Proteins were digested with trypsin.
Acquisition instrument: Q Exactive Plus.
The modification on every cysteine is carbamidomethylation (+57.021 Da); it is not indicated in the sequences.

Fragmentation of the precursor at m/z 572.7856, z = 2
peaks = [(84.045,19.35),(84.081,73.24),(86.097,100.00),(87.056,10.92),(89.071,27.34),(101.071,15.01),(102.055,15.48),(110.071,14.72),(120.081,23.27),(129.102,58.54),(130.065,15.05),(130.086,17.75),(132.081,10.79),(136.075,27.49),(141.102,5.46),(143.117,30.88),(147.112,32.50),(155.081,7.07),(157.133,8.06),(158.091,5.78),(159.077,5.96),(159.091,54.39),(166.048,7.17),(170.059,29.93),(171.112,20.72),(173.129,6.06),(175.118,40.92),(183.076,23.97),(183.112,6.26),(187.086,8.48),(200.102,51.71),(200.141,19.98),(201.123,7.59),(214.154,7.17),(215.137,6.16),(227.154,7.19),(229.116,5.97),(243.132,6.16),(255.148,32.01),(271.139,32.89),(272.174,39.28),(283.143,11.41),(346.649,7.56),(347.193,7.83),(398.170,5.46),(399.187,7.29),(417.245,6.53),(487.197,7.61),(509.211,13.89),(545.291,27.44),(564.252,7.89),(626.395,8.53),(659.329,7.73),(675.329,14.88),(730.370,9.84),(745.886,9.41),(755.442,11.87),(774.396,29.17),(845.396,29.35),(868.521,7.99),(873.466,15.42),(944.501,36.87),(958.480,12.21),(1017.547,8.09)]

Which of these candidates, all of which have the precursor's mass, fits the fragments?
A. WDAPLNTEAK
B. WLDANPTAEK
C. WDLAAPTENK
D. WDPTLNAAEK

Answer B: WLDANPTAEK. Matched b and y ions by option: 3 for A, 7 for B, 4 for C and 3 for D.

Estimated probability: 0.99
What each peak is: Imm-E-H2O = 84.045, Imm-K-NH3 = 84.081, Imm-L/I = 86.097, Imm-N = 87.056, Imm-E = 102.055, y1-H2O = 129.102, y1-NH3 = 130.086, y1 = 147.112, Imm-W = 159.091, a2 = 272.174, y3 = 347.193, internal PTAE = 399.187, y5 = 545.291, y6 = 659.329, y7 = 730.370, y8 = 845.396, y9 = 958.480